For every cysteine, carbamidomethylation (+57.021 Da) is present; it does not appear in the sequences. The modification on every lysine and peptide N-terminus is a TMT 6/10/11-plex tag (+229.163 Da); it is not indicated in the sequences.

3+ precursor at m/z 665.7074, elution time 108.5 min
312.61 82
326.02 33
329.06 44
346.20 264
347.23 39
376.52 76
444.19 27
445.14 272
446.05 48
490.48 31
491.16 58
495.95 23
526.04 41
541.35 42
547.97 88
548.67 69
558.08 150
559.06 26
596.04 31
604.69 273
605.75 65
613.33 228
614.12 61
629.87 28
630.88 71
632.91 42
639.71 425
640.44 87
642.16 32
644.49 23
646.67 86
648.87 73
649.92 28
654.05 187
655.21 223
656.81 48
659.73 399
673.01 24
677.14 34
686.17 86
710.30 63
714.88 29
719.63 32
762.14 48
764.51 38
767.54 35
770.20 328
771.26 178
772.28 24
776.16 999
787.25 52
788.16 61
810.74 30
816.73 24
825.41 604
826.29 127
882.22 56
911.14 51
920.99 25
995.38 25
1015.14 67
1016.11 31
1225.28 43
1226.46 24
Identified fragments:
y14 2+ or b12 2+: 776.16
b13 2+: 825.41
p-H2O 3+: 659.73
b5: 770.20
y4: 445.14
y3: 346.20
y11 2+: 613.33
b10 2+: 655.21
b5 M+1: 771.26
y5: 558.08
b8 2+: 547.97
b10-H2O 2+ or b10-NH3 2+: 646.67
y6: 686.17
y7: 787.25
y4 M+1: 446.05
b1: 329.06
y12 2+: 677.14
b4: 642.16
b2: 444.19
y5 M+1: 559.06
Best candidate: VDPTQPIDLTQLVNGR
Confidence: 0.99
Other possibilities: none found
Monoisotopic mass: 1994.0999 Da | Intensity explained: 60% | Protein: Large ribosomal subunit protein uL15m (Mrpl15, Q9CPR5) | Position in protein: 109-124 | Measured neutral mass: 1994.100 Da | Residues whose order the peaks leave open: P3-T4, P6-D8, N14-R16

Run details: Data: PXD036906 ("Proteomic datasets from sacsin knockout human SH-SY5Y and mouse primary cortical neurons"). The biological material was derived from Mus musculus. Digestion protease: trypsin. The fragments were produced by CID. Fragments were measured at unit resolution, so match them within 0.5 m/z.